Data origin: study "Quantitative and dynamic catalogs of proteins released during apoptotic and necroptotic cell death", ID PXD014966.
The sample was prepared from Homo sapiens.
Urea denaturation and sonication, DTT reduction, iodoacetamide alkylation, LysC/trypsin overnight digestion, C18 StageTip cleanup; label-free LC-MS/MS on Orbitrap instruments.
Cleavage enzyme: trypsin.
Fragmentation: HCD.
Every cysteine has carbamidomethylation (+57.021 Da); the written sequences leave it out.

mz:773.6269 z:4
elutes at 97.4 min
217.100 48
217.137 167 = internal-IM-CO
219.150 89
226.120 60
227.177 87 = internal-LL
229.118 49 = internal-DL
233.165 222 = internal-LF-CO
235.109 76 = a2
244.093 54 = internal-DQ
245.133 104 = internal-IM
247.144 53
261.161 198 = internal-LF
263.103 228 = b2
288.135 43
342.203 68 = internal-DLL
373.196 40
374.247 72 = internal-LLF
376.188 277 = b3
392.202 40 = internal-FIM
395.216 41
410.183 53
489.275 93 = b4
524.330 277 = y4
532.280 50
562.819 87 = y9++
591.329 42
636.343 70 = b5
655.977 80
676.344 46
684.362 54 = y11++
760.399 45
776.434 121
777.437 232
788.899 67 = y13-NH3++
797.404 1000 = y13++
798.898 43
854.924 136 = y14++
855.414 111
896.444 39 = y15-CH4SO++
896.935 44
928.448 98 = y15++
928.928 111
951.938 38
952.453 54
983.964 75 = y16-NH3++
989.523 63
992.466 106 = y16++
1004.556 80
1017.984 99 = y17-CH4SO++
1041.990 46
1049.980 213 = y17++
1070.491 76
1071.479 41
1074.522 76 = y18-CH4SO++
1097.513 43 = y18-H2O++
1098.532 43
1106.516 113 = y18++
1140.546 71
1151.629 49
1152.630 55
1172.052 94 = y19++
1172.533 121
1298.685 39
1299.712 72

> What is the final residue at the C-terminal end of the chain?
Arginine, symbol R.

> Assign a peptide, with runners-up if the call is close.
#1 FDLLFIMLDQM(+15.99)DPEQDREISDHVLR	firm